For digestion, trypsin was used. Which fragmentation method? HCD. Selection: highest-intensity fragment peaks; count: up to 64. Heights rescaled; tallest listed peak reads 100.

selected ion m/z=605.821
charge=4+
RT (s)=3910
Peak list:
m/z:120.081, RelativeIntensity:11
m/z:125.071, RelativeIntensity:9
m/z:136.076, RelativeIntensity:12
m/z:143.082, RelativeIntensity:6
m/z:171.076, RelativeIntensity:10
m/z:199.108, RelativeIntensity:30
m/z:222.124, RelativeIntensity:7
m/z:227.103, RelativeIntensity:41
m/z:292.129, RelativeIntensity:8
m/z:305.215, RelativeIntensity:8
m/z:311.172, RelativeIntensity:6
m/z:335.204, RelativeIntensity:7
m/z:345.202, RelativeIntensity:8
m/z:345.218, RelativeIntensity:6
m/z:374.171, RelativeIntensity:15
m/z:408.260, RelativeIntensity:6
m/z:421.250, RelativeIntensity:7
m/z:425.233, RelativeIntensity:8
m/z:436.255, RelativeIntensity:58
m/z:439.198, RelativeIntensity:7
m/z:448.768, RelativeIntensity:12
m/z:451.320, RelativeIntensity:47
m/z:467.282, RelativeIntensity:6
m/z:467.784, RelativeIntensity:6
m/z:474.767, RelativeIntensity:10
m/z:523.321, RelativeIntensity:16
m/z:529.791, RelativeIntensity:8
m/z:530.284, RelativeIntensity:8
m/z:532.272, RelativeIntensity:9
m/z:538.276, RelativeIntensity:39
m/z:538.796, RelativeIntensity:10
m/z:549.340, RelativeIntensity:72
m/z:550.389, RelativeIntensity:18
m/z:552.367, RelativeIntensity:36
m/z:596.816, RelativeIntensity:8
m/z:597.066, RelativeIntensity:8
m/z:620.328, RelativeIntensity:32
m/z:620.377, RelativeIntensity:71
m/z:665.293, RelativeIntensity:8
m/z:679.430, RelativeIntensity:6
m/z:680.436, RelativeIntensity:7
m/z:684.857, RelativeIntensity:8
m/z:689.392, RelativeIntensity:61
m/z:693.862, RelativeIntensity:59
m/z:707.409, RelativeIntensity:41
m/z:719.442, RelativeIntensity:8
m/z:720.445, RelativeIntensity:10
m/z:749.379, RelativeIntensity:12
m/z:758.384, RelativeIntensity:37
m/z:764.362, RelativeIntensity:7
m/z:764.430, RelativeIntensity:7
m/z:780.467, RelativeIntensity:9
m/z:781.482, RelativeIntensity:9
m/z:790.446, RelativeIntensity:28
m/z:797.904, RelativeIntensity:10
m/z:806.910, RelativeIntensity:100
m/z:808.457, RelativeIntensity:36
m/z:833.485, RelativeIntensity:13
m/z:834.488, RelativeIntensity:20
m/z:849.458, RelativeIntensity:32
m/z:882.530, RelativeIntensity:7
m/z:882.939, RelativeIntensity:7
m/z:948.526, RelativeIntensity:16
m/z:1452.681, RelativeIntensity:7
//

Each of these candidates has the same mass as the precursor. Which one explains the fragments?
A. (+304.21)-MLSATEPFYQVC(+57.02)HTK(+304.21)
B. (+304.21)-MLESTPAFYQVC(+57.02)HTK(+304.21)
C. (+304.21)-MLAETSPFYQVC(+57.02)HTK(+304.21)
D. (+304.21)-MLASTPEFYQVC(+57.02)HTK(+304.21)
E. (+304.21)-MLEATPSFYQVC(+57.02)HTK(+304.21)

Choose D, (+304.21)-MLASTPEFYQVC(+57.02)HTK(+304.21). The matched b and y ions number 16 for A, 12 for B, 13 for C, 18 for D and 12 for E.

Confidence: 99%
Fragment ions: {"451.32": "y1", "552.37": "y2", "345.22": "y3++", "849.46": "y4", "425.23": "y4++", "948.53": "y5", "474.77": "y5++", "538.80": "y6++", "620.33": "y7++", "693.86": "y8++", "758.38": "y9++", "806.91": "y10++", "538.28": "y10+++", "436.26": "b1", "549.34": "b2", "620.38": "b3", "707.41": "b4", "808.46": "b5", "529.79": "y6-H2O++", "530.28": "y6-NH3++", "684.86": "y8-H2O++", "749.38": "y9-H2O++", "797.90": "y10-H2O++", "689.39": "b4-H2O", "790.45": "b5-H2O", "408.26": "a1", "780.47": "a5", "199.11": "internal TP", "227.10": "internal PE", "292.13": "internal YQ", "374.17": "internal PEF", "439.20": "internal FYQ", "665.29": "internal PEFYQ", "764.36": "internal PEFYQV", "120.08": "immonium F", "136.08": "immonium Y", "305.22": "whole tag"}